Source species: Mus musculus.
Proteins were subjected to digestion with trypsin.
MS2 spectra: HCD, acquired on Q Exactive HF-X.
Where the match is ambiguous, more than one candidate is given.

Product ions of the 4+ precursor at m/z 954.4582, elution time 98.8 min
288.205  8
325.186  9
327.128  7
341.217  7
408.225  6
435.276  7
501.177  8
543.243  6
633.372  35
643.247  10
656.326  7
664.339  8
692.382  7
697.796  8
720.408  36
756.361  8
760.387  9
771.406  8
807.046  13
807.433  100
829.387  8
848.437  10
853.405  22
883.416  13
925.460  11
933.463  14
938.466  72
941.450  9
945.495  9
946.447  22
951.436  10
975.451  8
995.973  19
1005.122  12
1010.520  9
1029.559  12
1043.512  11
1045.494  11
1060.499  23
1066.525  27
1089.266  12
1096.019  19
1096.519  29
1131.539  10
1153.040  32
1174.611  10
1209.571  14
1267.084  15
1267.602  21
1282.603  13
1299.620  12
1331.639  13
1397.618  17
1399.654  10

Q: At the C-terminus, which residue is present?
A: The residue is arginine (R).

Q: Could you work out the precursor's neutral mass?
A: The expression (m/z − 1.00728) × 4 evaluates to 3813.804 Da.

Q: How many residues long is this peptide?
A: 32 residues long.

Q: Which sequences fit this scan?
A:
1. LIMEEKADDERIFDWVEANLDESQMSSPTFLR [99%]

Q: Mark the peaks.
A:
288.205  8 y2
325.186  9 n/a
327.128  7 n/a
341.217  7 n/a
408.225  6 b7^2
435.276  7 y3
501.177  8 n/a
543.243  6 n/a
633.372  35 y5
643.247  10 n/a
656.326  7 n/a
664.339  8 n/a
692.382  7 n/a
697.796  8 n/a
720.408  36 y6
756.361  8 n/a
760.387  9 n/a
771.406  8 n/a
807.046  13 n/a
807.433  100 y7
829.387  8 n/a
848.437  10 n/a
853.405  22 b14^2
883.416  13 n/a
925.460  11 n/a
933.463  14 n/a
938.466  72 y8
941.450  9 n/a
945.495  9 n/a
946.447  22 b15^2
951.436  10 n/a
975.451  8 n/a
995.973  19 b16^2
1005.122  12 n/a
1010.520  9 n/a
1029.559  12 n/a
1043.512  11 n/a
1045.494  11 b9
1060.499  23 b17^2
1066.525  27 y9
1089.266  12 n/a
1096.019  19 b18^2
1096.519  29 b18^2 M+1
1131.539  10 n/a
1153.040  32 b19^2
1174.611  10 n/a
1209.571  14 b20^2
1267.084  15 b21^2
1267.602  21 n/a
1282.603  13 y11
1299.620  12 n/a
1331.639  13 b22^2
1397.618  17 y12
1399.654  10 n/a